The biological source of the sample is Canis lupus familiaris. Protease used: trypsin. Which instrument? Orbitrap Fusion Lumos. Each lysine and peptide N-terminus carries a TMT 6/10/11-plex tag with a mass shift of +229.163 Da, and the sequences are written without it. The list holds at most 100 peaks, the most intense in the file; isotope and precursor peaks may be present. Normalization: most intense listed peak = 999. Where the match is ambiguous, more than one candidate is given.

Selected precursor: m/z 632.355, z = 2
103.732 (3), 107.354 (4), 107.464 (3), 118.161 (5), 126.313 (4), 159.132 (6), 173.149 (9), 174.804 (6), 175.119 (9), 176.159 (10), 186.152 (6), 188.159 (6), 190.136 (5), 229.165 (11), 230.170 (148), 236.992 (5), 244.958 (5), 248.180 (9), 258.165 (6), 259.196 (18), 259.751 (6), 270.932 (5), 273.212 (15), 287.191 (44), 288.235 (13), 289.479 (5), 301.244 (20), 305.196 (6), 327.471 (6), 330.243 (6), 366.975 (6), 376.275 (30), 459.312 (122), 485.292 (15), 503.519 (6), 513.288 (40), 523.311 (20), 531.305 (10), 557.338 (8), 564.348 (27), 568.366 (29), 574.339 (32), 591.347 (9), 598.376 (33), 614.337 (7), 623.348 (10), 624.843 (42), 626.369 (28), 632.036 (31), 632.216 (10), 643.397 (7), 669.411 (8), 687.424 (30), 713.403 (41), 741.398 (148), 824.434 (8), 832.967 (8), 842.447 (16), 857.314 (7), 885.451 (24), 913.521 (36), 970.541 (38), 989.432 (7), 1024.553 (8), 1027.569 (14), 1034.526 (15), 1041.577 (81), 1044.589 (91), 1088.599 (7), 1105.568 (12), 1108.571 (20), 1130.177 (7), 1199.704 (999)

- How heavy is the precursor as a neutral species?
  1262.695 Da, the result of (m/z minus 1.00728) times 2.

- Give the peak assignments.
  376.275 -> y1 +K | 523.311 -> y2 +M[Oxidation] | 287.191 -> b1 +G | 513.288 -> b3 +PE | 626.369 -> b4 +I | 741.398 -> b5 +D | 459.312 -> y2-64 | 574.339 -> y3-64 | 687.424 -> y4-64 | 913.521 -> y6-64 | 824.434 -> b6-64 | 259.196 -> a1 | 485.292 -> a3 | 598.376 -> a4 | 713.403 -> a5 | 623.348 -> p-18^2 | 230.170 -> tag ion

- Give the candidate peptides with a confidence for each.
  * GPEIDM[Oxidation]K - 99%

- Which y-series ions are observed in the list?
  y1 and y2.

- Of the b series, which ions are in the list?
  b1, b3, b4 and b5.

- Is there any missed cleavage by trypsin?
  No, none.

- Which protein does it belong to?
  AHNAK nucleoprotein (AHNAK, A0A8C0MJ24), residues 1602 to 1608 (shared; other genes: 2).